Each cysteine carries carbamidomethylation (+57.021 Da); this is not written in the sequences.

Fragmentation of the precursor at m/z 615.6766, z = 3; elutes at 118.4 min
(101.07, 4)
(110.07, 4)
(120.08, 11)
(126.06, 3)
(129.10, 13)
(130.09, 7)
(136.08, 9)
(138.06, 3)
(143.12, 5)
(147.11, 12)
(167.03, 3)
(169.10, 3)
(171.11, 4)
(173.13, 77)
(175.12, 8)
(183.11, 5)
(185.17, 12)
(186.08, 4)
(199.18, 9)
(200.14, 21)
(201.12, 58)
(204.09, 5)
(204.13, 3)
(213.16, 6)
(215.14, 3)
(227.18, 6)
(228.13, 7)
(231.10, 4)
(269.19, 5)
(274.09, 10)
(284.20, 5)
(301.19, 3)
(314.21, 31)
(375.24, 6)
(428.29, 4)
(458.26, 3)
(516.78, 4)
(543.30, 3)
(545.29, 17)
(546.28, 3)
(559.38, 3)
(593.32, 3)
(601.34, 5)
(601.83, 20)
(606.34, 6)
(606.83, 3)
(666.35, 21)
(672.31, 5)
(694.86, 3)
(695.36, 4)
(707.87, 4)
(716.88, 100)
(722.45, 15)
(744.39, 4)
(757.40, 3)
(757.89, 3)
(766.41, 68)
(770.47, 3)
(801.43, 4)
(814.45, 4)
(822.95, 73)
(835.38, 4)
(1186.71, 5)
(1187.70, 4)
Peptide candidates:
* SLLVTELGSSRTPETVR | 99%
Modifications: none | Calculated mass: 1844.0003 Da | Explained intensity: 72% | Protein match: Inositol monophosphatase 1 (IMPA1, P29218) | Location: 157-173 | Taxon: Homo sapiens
Peak identities: 175.12: y1+, 375.24: y3+, 601.34: y5+, 516.78: y9++, 545.29: y10++, 601.83: y11++, 666.35: y12++, 716.88: y13++, 766.41: y14++, 822.95: y15++, 201.12: b2+, 314.21: b3+, 593.32: y11-NH3++, 707.87: y13-H2O++, 757.40: y14-H2O++, 757.89: y14-NH3++, 183.11: b2-H2O+, 173.13: a2+, 143.12: LG-CO internal, 171.11: LG internal, 185.17: LV-CO internal, 199.18: LL-CO internal, 213.16: LV internal, 227.18: LL internal, 231.10: TE internal

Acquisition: The specimen is from Homo sapiens. Sample conditions: material: colorectal tissue, microdissected cells (FFPE); clinical group: cancer. Peptides were generated by digestion with trypsin. The data were collected using HCD fragmentation.